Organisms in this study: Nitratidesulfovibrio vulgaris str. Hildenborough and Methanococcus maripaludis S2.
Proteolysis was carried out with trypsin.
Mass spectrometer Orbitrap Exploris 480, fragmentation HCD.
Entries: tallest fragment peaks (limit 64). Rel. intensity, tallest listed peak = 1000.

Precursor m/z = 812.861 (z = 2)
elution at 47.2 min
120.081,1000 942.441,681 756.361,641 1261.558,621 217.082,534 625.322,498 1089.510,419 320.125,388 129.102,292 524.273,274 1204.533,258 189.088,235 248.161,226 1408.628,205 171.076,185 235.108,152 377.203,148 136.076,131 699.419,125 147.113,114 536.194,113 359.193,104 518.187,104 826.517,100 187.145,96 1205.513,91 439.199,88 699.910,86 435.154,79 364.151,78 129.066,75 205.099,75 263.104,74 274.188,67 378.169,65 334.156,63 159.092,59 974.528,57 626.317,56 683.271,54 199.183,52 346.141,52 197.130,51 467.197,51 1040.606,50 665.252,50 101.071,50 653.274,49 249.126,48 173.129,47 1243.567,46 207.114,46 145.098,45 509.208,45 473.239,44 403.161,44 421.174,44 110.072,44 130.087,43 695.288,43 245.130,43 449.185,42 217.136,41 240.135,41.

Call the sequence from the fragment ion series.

Neutral mass 1623.707 Da (precursor m/z 812.861, 2+).

For the y series, read from the C-terminus and start from water plus a proton (19.018):
y1 147.113: +128.095 = K
y2 248.161: +101.048 = T
y3 377.203: +129.042 = E
y4 524.273: +147.070 = F
y5 625.322: +101.049 = T
y6 756.361: +131.039 = M
y7 942.441: +186.080 = W
y8 1089.510: +147.069 = F
y9 1204.533: +115.023 = D
y10 1261.558: +57.025 = G
y11 1408.628: +147.070 = F
Going from the last y ion to the whole peptide (MH+): 216.09 = a gap consistent with C + L/I, or D + T, or E + S

b ions read from the N-terminal end; the starting point is a proton (1.007):
b2 217.082: +216.075 = a gap consistent with C + L/I, or D + T, or E + S
b3 364.151: +147.069 = F
b4 421.174: +57.023 = G
b5 536.194: +115.020 = D
b6 683.271: +147.077 = F

The steps fix [216.075]FGDFWMTFETK, where a mass stands for residues that they leave open.

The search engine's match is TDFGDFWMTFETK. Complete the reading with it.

216.075 Da is TD, whose residues add up to 216.075.
Its calculated mass is 1623.692 Da, and the precursor gives 1623.707.

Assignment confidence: 99%
Peak annotations:
- 120.081: Imm-F
- 129.102: y1-H2O
- 130.087: y1-NH3
- 147.113: y1
- 159.092: Imm-W
- 189.088: a2
- 205.099: int(FG)
- 217.082: b2
- 235.108: int(DF-CO)
- 248.161: y2
- 249.126: int(TF)
- 263.104: int(DF)
- 320.125: int(DFG)
- 334.156: int(FW)
- 346.141: b3-H2O
- 359.193: y3-H2O
- 364.151: b3
- 377.203: y3
- 378.169: int(TFE)
- 403.161: b4-H2O
- 421.174: b4
- 435.154: int(DFGD)
- 449.185: int(DFW)
- 467.197: int(FGDF)
- 509.208: int(MTFE)
- 518.187: b5-H2O
- 524.273: y4
- 536.194: b5
- 625.322: y5
- 665.252: b6-H2O
- 683.271: b6
- 756.361: y6
- 942.441: y7
- 1089.510: y8
- 1204.533: y9
- 1261.558: y10
- 1408.628: y11